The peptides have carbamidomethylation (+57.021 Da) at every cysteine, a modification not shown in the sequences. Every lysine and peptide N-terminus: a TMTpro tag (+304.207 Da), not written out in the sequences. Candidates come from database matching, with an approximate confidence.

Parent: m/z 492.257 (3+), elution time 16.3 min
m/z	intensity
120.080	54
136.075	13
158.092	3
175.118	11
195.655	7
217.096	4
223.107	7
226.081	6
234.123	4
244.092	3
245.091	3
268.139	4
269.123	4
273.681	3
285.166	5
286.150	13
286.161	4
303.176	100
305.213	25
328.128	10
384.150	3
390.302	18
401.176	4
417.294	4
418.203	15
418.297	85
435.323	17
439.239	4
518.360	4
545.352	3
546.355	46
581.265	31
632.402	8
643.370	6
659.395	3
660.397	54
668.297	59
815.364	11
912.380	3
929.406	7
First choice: LQNFSYDQR (confidence 0.99)
Monoisotopic mass: 1473.7537 Da
Explained intensity: 87%
Bond coverage: 8 of 8
Order not fixed by the main ion series: none
Fragment matches:
175.118  y1
303.176  y2
418.203  y3
581.265  y4
668.297  y5
815.364  y6
929.406  y7
418.297  b1
546.355  b2
660.397  b3
158.092  y1-NH3
285.166  y2-H2O
286.150  y2-NH3
401.176  y3-NH3
912.380  y7-NH3
643.370  b3-NH3
390.302  a1
518.360  a2
632.402  a3
244.092  int. DQ
120.080  imm(F)
136.075  imm(Y)
305.213  tag ion

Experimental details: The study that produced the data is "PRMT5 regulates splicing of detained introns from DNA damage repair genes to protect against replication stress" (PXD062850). The sample comes from Homo sapiens. Digestion enzyme: trypsin. Fragmentation was carried out by HCD, with Orbitrap Eclipse as the instrument.